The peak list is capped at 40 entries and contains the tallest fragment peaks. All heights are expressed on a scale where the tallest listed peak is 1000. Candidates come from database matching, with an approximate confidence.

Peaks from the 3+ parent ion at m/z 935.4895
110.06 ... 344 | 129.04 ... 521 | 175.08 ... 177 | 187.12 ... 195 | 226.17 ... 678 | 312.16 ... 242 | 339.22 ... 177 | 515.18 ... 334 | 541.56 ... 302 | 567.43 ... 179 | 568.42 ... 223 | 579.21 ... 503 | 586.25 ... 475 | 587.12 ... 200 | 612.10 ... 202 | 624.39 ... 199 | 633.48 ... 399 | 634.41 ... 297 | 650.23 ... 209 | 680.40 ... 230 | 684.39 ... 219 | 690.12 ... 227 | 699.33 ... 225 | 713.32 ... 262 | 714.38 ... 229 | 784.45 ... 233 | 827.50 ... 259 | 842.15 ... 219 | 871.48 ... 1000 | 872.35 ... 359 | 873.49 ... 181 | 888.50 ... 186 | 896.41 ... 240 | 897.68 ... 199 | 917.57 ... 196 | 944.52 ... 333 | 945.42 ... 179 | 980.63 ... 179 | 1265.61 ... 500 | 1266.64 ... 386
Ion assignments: 586.25 = y5, 699.33 = y6, 944.52 = y9, 541.56 = y10++, 1265.61 = y12, 633.48 = y12++, 690.12 = y13++, 827.50 = b8, 650.23 = b20+++, 129.04 = y1-H2O, 980.63 = y20-H2O++, 226.17 = b2-H2O or b4-H2O++, 110.06 = Imm-H, 587.12 = y5 M+1, 945.42 = y9 M+1, 1266.64 = y12 M+1
Proposed peptide: DKPKLSASEALGSAALPSHSSAISQHSK, 0.90
Formula: C119H198N36O42
Calculated monoisotopic mass: 2803.4464 Da
Error: +0.1 ppm
Share of listed intensity explained: 46%
Cleavages seen: 8 of 27
Order not fixed by the main ion series: D1-S8, E9-A15, P17-S18, S21-A22, S24-K28

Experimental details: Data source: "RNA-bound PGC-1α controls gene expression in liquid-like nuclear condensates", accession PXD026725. The specimen is from Mus musculus. The digestion used trypsin. Fragments were measured at unit resolution, so match them within 0.5 m/z.